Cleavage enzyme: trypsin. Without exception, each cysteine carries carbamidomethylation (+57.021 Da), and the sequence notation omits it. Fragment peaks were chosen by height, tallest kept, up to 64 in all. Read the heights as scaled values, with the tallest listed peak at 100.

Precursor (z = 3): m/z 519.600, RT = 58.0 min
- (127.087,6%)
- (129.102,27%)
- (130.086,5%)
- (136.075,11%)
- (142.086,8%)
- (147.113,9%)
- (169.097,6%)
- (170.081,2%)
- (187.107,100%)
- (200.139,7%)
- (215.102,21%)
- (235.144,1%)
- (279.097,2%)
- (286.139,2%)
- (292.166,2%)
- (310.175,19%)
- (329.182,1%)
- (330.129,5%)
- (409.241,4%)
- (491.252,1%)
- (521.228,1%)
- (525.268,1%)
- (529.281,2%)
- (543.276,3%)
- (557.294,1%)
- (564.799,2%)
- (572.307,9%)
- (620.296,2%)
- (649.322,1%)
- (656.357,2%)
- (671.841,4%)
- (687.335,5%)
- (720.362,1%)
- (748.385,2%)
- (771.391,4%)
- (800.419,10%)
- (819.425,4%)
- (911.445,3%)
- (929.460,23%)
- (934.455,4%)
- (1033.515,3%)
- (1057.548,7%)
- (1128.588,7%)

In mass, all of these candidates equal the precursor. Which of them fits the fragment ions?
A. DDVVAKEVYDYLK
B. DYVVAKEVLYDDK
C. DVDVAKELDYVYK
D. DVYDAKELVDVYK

Answer: C

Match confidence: 0.99
Assigned peaks: 129.102 = y1-H2O+; 130.086 = y1-NH3+; 136.075 = imm(Y); 147.113 = y1+; 187.107 = a2+; 200.139 = internal AK; 215.102 = b2+; 279.097 = internal DY; 286.139 = internal DVA; 292.166 = y2-H2O+; 310.175 = y2+; 329.182 = internal AKE; 330.129 = b3+; 409.241 = y3+; 491.252 = internal LDYV; 529.281 = y8++; 564.799 = y9++; 572.307 = y4+; 671.841 = y11++; 687.335 = y5+; 800.419 = y6+; 911.445 = y7-H2O+; 929.460 = y7+; 1057.548 = y8+; 1128.588 = y9+